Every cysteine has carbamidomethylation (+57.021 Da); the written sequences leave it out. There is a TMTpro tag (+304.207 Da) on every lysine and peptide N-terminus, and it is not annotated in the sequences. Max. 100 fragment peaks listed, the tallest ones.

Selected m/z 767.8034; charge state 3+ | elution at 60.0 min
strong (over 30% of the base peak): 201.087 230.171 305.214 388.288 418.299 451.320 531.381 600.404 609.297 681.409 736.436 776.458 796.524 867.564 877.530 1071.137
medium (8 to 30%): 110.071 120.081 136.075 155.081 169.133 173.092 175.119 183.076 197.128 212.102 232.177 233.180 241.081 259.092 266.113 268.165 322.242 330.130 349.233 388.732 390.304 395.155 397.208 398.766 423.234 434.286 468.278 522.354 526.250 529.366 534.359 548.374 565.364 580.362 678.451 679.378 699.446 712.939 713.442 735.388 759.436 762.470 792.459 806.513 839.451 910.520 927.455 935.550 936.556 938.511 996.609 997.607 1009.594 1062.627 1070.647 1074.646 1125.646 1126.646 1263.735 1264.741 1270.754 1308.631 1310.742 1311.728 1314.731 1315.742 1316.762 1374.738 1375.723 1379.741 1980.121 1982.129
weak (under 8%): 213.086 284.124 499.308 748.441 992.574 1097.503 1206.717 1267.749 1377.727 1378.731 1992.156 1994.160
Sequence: LIFQEGKPVTEK (99%)
Modified residues: only the fixed ones | Share of listed intensity explained: 27% | Bond coverage: 10 of 11 | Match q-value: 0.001 | Species: Homo sapiens | Neutral mass: 2300.388 Da
Annotated peaks: 120.081 [imm F], 305.214 [intact tag], 390.304 [a1], 418.299 [b1], 451.320 [y1], 531.381 [b2], 580.362 [y2], 678.451 [b3], 681.409 [y3], 712.939 [b7^2], 713.442 [b7^2 iso1], 762.470 [y4-18], 806.513 [b4], 877.530 [y5], 935.550 [b5], 936.556 [b5 iso1], 992.574 [b6]

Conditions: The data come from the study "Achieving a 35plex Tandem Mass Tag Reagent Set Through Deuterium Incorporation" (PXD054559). Species: Homo sapiens. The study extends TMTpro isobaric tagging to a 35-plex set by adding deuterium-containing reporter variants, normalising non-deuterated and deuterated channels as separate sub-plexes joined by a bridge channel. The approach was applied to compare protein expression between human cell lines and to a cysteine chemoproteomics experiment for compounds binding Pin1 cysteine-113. Digestion was done with trypsin. MS2 fragmentation method: HCD.